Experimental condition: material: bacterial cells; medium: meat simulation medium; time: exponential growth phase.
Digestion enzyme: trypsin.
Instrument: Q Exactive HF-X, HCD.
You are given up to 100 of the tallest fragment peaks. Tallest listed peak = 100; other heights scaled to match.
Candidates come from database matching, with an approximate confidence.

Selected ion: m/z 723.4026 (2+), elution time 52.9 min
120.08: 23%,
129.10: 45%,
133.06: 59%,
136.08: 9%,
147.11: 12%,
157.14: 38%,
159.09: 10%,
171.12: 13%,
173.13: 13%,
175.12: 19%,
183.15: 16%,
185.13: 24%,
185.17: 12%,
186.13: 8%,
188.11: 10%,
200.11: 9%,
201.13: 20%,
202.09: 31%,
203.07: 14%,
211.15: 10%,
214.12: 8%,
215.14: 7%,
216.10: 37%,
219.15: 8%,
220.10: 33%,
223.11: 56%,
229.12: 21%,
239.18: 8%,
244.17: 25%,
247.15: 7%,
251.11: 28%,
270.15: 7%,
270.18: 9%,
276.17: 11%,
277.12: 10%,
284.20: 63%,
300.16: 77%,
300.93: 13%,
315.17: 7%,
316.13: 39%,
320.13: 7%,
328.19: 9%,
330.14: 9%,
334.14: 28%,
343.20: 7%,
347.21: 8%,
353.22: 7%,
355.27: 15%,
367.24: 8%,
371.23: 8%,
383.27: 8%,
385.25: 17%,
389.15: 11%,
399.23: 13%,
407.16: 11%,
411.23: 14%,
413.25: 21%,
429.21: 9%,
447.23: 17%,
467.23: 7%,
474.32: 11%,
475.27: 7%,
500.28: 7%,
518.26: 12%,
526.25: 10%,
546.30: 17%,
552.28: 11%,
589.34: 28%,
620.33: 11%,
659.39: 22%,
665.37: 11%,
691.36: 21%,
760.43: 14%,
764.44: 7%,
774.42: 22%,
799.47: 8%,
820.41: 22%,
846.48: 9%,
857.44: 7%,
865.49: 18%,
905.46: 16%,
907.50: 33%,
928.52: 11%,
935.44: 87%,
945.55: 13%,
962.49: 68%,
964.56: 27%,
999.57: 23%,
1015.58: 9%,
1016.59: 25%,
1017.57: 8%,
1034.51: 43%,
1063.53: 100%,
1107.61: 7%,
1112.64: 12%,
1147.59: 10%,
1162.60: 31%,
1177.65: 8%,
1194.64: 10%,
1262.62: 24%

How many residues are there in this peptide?
It contains 14 residues.

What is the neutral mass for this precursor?
Neutral mass: 1444.791 Da; formula: (m/z − 1.00728) × 2.

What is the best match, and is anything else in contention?
VFKVDPIEAIGGSN, 90%

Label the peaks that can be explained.
immonium F = 120.08, y1 = 133.06, y2-H2O = 202.09, y2-NH3 = 203.07, a2 = 219.15, y2 = 220.10, b2 = 247.15, y3 = 277.12, IGGS internal = 315.17, y4-H2O = 316.13, y4 = 334.14, KVD internal = 343.20, PIEA internal = 411.23, y5-H2O = 429.21, y5 = 447.23, b4 = 474.32, b9++ = 500.28, y6 = 518.26, b5 = 589.34, y9 = 857.44, b8 = 928.52, b9 = 999.57, b10 = 1112.64
Probable co-eluting peptide: LGIVTGMDLAQATR/2 at m/z 723.41, with b2 = 171.12, y1 = 175.12, y2 = 276.17, b3 = 284.20, y3 = 347.21, b4 = 383.27, y4 = 475.27, y5 = 546.30, y6 = 659.39, y7 = 774.42, y8 = 905.46, y9 = 962.49, y10 = 1063.53, y11 = 1162.60